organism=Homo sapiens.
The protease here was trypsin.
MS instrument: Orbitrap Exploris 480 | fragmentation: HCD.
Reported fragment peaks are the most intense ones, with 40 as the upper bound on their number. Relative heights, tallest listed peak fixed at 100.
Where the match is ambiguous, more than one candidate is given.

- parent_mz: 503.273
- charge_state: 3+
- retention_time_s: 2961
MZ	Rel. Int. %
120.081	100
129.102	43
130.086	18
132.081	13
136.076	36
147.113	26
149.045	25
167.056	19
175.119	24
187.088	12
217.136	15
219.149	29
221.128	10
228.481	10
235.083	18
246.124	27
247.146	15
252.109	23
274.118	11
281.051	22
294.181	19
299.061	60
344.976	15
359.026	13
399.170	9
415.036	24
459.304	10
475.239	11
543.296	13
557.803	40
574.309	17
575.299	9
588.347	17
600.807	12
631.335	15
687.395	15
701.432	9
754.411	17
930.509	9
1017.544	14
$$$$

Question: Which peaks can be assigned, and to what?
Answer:
- y1+ +R, 175.119
- y3+ +HY, 475.239
- y4+ +V, 574.309
- y5+ +I, 687.395
- y7+ +DK, 930.509
- y8+ +S, 1017.544
- y9++ +P, 557.803
- y10++ +F, 631.335
- b2+ +VF, 247.146
- a2+, 219.149
- immonium F, 120.081
- immonium Y, 136.076

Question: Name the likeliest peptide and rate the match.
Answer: VFFPSDKIVHYR - secure

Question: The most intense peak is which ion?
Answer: The peak at m/z 120.081 is the ion immonium F, which here means the immonium ion of phenylalanine.

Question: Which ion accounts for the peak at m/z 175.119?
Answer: m/z 175.119 represents y1+, namely the last residue (R), charge 1+.